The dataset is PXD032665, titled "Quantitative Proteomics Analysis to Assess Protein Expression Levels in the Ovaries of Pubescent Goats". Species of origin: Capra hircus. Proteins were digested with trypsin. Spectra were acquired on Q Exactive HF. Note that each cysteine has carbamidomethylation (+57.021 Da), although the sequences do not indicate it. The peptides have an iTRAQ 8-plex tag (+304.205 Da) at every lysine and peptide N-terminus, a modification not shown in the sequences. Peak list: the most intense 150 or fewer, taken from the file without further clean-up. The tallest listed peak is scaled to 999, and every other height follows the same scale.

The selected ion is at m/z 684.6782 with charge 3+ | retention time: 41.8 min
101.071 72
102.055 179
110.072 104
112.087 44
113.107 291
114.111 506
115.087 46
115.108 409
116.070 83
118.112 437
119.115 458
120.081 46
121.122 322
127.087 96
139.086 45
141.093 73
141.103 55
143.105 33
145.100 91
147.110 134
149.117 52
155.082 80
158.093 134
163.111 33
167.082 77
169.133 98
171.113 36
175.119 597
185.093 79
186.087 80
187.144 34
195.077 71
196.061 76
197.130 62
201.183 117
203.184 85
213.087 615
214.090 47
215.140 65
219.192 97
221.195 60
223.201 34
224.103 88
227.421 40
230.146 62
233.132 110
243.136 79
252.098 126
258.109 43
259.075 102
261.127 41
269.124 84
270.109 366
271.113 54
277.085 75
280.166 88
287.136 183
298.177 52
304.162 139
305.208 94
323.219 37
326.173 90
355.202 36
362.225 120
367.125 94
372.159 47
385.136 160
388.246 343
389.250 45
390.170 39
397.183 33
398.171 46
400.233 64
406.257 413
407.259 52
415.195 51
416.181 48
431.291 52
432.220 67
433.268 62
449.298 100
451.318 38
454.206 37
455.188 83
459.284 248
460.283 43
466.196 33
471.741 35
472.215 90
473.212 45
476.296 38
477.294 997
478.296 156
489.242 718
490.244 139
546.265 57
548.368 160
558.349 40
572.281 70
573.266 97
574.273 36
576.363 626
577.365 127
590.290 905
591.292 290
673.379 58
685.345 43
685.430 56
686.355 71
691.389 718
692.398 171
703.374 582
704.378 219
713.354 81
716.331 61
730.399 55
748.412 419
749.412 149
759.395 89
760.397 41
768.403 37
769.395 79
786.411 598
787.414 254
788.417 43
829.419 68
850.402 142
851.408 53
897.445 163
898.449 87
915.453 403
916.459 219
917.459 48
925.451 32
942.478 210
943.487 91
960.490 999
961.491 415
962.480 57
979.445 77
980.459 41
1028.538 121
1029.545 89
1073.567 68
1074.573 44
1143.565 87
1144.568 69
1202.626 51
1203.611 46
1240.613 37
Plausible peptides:
1. TAVDGPDLEM(+15.99)LTGQER 99%
Molecular formula: C78[13C]7H142N23[15N]O32S
Calculated mass: 2051.0148 Da
Precursor error: -1.0 ppm
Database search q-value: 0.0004
Measured neutral mass: 2051.013 Da
Order taken from the database: P6-D7
Peak labels:
- 101.071: imm(Q)
- 102.055: imm(E)
- 112.087: imm(R-NH3)
- 113.107: reporter
- 114.111: reporter
- 115.108: reporter
- 118.112: reporter
- 119.115: reporter
- 121.122: reporter
- 127.087: int GP-CO
- 155.082: int GP
- 158.093: y1-NH3
- 171.113: int AV
- 175.119: y1
- 185.093: int PD-CO
- 186.087: int GQ
- 187.144: int LT-CO
- 197.130: int LT-H2O
- 213.087: int PD
- 214.090: int PD M+1
- 215.140: int LT
- 233.132: int M(+15.99)L-CO
- 258.109: int QE
- 259.075: int EM(+15.99)-H2O
- 261.127: int M(+15.99)L
- 270.109: int DGP
- 271.113: int DGP M+1
- 277.085: int EM(+15.99)
- 287.136: y2-NH3
- 304.162: y2
- 372.159: int LEM(+15.99)-H2O
- 385.136: int DGPD
- 390.170: int LEM(+15.99)
- 406.257: b1
- 407.259: b1 M+1
- 415.195: y3-NH3
- 432.220: y3
- 449.298: a2
- 459.284: b2-H2O
- 460.283: b2-H2O M+1
- 472.215: y4-NH3
- 477.294: b2
- 478.296: b2 M+1
- 489.242: y4
- 490.244: y4 M+1
- 548.368: a3
- 558.349: b3-H2O
- 572.281: y5-H2O
- 573.266: y5-NH3
- 574.273: y5-NH3 M+1
- 576.363: b3
- 577.365: b3 M+1
- 590.290: y5
- 591.292: y5 M+1
- 673.379: b4-H2O
- 686.355: y6-NH3
- 691.389: b4
- 692.398: b4 M+1
- 703.374: y6
- 704.378: y6 M+1
- 730.399: b5-H2O
- 748.412: b5
- 749.412: b5 M+1
- 786.411: y7-CH4SO
- 787.414: y7-CH4SO M+1
- 788.417: y7-CH4SO M+2
- 850.402: y7
- 851.408: y7 M+1
- 915.453: y8-CH4SO
- 916.459: y8-CH4SO M+1
- 917.459: y8-CH4SO M+2
- 942.478: b7-H2O
- 943.487: b7-H2O M+1
- 960.490: b7
- 961.491: b7 M+1
- 979.445: y8
- 1028.538: y9-CH4SO
- 1029.545: y9-CH4SO M+1
- 1073.567: b8
- 1074.573: b8 M+1
- 1143.565: y10-CH4SO
- 1144.568: y10-CH4SO M+1
- 1202.626: b9
- 1240.613: y11-CH4SO